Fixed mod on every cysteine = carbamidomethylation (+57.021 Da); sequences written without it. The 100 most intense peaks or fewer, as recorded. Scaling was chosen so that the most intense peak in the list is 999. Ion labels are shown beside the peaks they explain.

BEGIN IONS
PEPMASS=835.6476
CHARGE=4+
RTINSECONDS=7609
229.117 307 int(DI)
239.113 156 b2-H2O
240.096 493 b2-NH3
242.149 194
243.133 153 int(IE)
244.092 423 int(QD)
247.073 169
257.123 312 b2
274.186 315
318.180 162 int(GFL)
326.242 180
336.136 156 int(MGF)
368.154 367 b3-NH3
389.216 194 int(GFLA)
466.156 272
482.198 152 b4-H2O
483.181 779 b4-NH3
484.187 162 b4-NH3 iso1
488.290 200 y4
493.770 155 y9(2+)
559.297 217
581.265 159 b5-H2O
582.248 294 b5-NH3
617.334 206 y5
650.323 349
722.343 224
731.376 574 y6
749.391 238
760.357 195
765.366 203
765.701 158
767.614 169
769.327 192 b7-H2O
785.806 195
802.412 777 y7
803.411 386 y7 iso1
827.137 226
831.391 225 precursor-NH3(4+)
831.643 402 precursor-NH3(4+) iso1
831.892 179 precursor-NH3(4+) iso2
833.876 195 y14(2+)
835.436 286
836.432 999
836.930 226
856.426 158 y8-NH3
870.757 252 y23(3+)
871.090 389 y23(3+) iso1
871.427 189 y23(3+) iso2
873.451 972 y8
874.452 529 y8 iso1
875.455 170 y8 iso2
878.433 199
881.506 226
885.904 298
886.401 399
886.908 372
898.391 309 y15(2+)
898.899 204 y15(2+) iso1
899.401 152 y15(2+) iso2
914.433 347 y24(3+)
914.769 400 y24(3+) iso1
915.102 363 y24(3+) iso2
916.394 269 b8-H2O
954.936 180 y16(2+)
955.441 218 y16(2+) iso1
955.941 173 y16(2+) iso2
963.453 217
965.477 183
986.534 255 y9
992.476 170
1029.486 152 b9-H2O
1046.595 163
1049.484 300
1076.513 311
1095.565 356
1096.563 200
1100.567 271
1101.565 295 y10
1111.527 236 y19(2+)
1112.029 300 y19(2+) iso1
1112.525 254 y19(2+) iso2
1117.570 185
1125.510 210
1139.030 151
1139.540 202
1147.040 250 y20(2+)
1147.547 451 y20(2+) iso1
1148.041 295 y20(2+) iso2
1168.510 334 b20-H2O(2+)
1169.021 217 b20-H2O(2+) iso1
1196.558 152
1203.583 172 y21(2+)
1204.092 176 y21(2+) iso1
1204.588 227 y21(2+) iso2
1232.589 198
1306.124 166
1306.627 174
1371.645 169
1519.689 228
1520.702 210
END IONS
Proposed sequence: QQQDVMGFLAANKIEFEECDIAANEANRK, secure, 99%
PTMs: only the fixed ones
Formula: C141H223N41O49S2
Calculated monoisotopic mass: 3338.5660 Da
Cleavages seen: 16 of 28
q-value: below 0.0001
Protein's organism: Sparus aurata
Order taken from the database: Q3-V5, G7-F8, A11-K13, F16-C19, A26-K29

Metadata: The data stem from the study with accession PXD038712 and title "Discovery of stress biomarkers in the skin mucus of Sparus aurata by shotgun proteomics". Origin (species): Sparus aurata. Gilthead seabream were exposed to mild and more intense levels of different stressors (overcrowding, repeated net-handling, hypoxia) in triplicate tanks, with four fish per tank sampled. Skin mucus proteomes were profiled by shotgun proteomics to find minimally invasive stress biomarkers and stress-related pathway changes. Recorded for this sample: material: skin mucus; treatment: hypoxia. Digestion of the proteins employed trypsin. The spectra were recorded on Q Exactive.